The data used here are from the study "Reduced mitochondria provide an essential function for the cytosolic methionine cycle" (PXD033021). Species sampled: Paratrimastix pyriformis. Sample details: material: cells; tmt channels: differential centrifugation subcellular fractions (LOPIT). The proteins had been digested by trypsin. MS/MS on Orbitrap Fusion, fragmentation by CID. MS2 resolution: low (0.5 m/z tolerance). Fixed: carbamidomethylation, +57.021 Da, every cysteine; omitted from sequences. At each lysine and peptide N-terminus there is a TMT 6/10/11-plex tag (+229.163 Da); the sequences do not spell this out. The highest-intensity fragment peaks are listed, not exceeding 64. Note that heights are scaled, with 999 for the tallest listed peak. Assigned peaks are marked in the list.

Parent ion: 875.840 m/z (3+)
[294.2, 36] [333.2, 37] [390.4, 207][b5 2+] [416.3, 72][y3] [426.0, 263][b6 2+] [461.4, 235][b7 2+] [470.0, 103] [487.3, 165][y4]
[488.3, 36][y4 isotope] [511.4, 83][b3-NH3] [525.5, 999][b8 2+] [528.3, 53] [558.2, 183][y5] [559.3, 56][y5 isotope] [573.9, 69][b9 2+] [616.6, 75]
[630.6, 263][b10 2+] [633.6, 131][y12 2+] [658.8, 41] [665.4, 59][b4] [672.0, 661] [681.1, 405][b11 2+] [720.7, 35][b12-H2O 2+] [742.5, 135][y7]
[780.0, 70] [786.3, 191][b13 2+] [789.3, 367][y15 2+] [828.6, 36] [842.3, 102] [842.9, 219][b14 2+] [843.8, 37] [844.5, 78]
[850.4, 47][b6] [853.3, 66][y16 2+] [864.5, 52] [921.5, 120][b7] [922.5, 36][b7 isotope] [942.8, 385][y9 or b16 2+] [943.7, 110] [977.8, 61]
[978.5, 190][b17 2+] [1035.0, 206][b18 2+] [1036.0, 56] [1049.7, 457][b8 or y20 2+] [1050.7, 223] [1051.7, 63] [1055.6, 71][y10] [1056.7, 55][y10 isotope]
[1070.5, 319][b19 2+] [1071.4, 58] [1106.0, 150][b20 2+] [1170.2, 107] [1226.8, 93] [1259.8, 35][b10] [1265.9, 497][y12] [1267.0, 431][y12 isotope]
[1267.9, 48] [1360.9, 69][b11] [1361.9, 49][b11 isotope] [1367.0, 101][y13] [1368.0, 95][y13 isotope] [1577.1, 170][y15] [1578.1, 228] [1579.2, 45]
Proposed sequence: LNAHNAAQPLTPLIAEALAAQIR
Certainty: 0.99
PTMs: only the fixed ones; Formula: C114[13C]4H198N33[15N]O33; Monoisotopic mass: 2624.4965 Da; Bond coverage: 15 of 22; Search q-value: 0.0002; Source protein: Ion-transporting P-type ATPase (PAPYR_1106, A0ABQ8UTK7); Location: 535-557; Taxon: Paratrimastix pyriformis; Stretches of unproven order: L1-H4, P12-L13, A15-E16, Q21-R23